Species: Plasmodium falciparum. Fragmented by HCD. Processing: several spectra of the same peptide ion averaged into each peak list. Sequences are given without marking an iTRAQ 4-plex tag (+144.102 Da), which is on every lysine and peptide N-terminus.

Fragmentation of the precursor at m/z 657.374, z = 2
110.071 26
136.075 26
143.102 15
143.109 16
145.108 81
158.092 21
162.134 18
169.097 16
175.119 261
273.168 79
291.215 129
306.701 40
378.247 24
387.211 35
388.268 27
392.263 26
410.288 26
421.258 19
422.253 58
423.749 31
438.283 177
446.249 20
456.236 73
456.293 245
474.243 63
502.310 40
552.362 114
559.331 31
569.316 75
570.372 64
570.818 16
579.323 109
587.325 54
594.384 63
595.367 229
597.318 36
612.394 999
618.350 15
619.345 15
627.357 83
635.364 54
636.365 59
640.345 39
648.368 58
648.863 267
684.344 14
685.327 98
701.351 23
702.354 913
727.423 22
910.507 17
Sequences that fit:
  QNSIDPALRR, probability 0.99
Monoisotopic mass: 1312.7333 Da; Explained intensity: 72%; Residues the ladder does not order: P6-R9
Marked peaks:
110.071 26 = ?
136.075 26 = ?
143.102 15 = ?
143.109 16 = ?
145.108 81 = intact tag
158.092 21 = y1-NH3
162.134 18 = ?
169.097 16 = internal PA
175.119 261 = y1
273.168 79 = b1
291.215 129 = ?
306.701 40 = y5 2+
378.247 24 = ?
387.211 35 = b2
388.268 27 = ?
392.263 26 = ?
410.288 26 = ?
421.258 19 = ?
422.253 58 = ?
423.749 31 = ?
438.283 177 = internal PALR
446.249 20 = a3
456.236 73 = b3-H2O
456.293 245 = ?
474.243 63 = b3
502.310 40 = ?
552.362 114 = ?
559.331 31 = a4
569.316 75 = b4-H2O
570.372 64 = ?
570.818 16 = ?
579.323 109 = ?
587.325 54 = b4
594.384 63 = ?
595.367 229 = y5-NH3
597.318 36 = ?
612.394 999 = y5
618.350 15 = ?
619.345 15 = ?
627.357 83 = ?
635.364 54 = ?
636.365 59 = ?
640.345 39 = ?
648.368 58 = parent-H2O 2+
648.863 267 = parent-NH3 2+
684.344 14 = b5-H2O
685.327 98 = b5-NH3
701.351 23 = ?
702.354 913 = b5
727.423 22 = y6
910.507 17 = y8-NH3